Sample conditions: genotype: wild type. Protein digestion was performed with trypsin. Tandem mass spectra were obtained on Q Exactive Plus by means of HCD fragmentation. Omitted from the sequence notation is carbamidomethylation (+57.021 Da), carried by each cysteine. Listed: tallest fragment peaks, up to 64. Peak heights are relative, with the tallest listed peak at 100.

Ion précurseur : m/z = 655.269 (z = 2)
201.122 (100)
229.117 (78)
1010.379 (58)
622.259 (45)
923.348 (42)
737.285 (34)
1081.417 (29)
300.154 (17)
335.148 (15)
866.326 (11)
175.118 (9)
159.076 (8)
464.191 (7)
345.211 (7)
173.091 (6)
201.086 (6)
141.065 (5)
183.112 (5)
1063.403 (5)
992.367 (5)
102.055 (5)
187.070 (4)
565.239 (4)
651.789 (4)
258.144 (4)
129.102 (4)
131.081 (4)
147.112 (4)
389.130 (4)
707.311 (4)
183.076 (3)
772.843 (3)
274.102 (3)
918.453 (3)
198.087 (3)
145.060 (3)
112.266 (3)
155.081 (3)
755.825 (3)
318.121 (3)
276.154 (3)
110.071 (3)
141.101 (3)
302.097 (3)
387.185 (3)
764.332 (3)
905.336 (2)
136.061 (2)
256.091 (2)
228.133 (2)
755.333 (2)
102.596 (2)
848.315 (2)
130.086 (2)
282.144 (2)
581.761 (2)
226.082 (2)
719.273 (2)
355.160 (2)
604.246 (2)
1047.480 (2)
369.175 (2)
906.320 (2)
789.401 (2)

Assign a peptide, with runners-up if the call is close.
DLASGEN[Deamidated]GTECR (99%)

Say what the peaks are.
102.055 [immonium E] | 131.081 [int(AS-CO)] | 141.065 [int(AS-H2O)] | 145.060 [int(SG)] | 159.076 [int(AS)] | 175.118 [y(1)+] | 187.070 [int(GE)] | 201.122 [a(2)+] | 229.117 [b(2)+] | 256.091 [int(SGE-H2O)] | 274.102 [int(SGE)] | 282.144 [b(3)-H2O+] | 300.154 [b(3)+] | 302.097 [int(GEN[Deamidated])] | 318.121 [y(2)-NH3+] | 335.148 [y(2)+] | 369.175 [b(4)-H2O+] | 387.185 [b(4)+] | 389.130 [int(SGEN[Deamidated])] | 464.191 [y(3)+] | 565.239 [y(4)+] | 604.246 [y(5)-H2O+] | 622.259 [y(5)+] | 719.273 [y(6)-H2O+] | 737.285 [y(6)+] | 848.315 [y(7)-H2O+] | 866.326 [y(7)+] | 905.336 [y(8)-H2O+] | 906.320 [y(8)-NH3+] | 923.348 [y(8)+] | 992.367 [y(9)-H2O+] | 1010.379 [y(9)+] | 1063.403 [y(10)-H2O+] | 1081.417 [y(10)+]

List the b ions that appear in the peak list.
b2, b3 and b4.

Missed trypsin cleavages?
None present.

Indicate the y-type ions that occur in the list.
y1, y2, y3, y4, y5, y6, y7, y8, y9 and y10.

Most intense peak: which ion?
The peak at m/z 201.122 is assigned to a(2)+, which represents the first 2 residues (DL), charge 1+, minus CO.